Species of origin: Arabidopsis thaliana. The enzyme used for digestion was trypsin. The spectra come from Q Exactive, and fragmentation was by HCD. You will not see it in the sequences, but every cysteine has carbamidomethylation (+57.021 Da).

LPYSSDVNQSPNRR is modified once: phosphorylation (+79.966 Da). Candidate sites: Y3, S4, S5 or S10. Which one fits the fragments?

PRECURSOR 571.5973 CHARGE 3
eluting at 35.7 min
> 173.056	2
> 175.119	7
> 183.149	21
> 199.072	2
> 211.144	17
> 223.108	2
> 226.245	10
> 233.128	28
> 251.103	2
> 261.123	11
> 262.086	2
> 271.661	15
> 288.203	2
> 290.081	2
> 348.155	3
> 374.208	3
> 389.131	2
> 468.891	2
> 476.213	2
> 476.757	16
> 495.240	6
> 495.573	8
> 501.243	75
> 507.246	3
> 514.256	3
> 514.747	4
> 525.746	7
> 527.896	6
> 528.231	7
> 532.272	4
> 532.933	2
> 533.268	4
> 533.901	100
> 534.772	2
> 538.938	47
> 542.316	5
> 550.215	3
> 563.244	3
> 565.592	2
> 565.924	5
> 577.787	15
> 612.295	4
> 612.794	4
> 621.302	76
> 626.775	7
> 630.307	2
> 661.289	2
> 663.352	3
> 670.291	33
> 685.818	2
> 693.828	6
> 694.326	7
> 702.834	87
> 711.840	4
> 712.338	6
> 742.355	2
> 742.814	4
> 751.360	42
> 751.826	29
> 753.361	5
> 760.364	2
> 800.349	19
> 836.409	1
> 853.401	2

Site assignment: S10 (LPYSSDVNQS[Phospho]PNRR). Compatible with y7^2 at 476.213 and y8^2 at 525.746: S10. Not compatible: S5. y7^2 at 476.213, y8^2 at 525.746 and y10^2 at 626.775 can be matched with the modification on S10, but not with it on S4. Supporting ion data: y8^2 at 525.746, y10^2 at 626.775 and y11^2 at 670.291. Fit: S10, not Y3.

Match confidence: confident, 99%
Labelled peaks:
y1 175.119
a2 183.149
b2 211.144
internal YS-CO 223.108
internal PY-CO 233.128
internal YS 251.103
internal PY 261.123
y4^2 271.661
internal PYS 348.155
b3 374.208
y7^2 476.213
y8-H3PO4^2 476.757
y8^2 525.746
y13^3 533.901
precursor-H3PO4^3 538.938
y4 542.316
internal PYSSD 550.215
precursor-H2O^3 565.592
precursor-NH3^3 565.924
y10-H3PO4^2 577.787
y11-H3PO4^2 621.302
y10^2 626.775
y11-H2O^2 661.289
y11^2 670.291
y12-H3PO4^2 702.834
y12-H2O^2 742.814
y13-H3PO4^2 751.360
y12^2 751.826
y13^2 800.349